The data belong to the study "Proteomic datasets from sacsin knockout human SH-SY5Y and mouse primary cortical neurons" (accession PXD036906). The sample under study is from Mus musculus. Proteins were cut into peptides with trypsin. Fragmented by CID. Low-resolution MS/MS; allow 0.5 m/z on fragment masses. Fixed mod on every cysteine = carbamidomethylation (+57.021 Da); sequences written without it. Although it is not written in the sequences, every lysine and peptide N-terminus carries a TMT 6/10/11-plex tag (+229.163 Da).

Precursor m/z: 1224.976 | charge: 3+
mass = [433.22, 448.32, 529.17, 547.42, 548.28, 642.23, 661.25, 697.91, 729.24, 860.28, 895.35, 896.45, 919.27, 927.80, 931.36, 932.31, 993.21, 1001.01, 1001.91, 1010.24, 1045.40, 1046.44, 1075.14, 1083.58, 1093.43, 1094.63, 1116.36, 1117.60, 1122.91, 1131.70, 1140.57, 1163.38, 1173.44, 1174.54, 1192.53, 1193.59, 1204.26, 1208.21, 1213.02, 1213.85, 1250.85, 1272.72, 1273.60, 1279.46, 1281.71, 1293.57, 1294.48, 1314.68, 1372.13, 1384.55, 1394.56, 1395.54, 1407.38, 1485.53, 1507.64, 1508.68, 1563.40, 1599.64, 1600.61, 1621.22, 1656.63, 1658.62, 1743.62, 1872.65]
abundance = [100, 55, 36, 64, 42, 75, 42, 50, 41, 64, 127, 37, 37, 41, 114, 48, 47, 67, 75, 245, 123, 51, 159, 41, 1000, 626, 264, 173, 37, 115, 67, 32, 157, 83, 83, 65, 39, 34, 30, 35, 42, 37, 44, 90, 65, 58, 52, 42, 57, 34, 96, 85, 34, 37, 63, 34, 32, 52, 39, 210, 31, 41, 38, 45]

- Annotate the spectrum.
  y2	433.22
b3	529.17
b4	642.23
y4	661.25
y11(2+)	697.91
b5	729.24
b6	860.28
y6	895.35
y6 isotope	896.45
b7	931.36
b7 isotope	932.31
b18(2+)	1010.24
b8	1045.40
b8 isotope	1046.44
b19(2+)	1083.58
y8	1093.43
b9	1116.36
b10	1173.44
y9	1192.53
y9 isotope	1193.59
y22(2+)	1279.46
y10	1293.57
y10 isotope	1294.48
y23(2+)	1314.68
b12	1384.55
y11	1394.56
y11 isotope	1395.54
b13	1485.53
b14	1599.64
b14 isotope	1600.61
b29(2+) or y29-NH3(2+)	1621.22
b15	1656.63
b16	1743.62

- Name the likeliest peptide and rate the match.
  EGLLSMANAGPNTNGSQFFITTVPTPHLDGK
How sure: 99%

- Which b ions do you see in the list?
  b3, b4, b5, b6, b7, b8, b9, b10, b12, b13, b14, b15, b16, b18 and b19.

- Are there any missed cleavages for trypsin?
  No site was missed.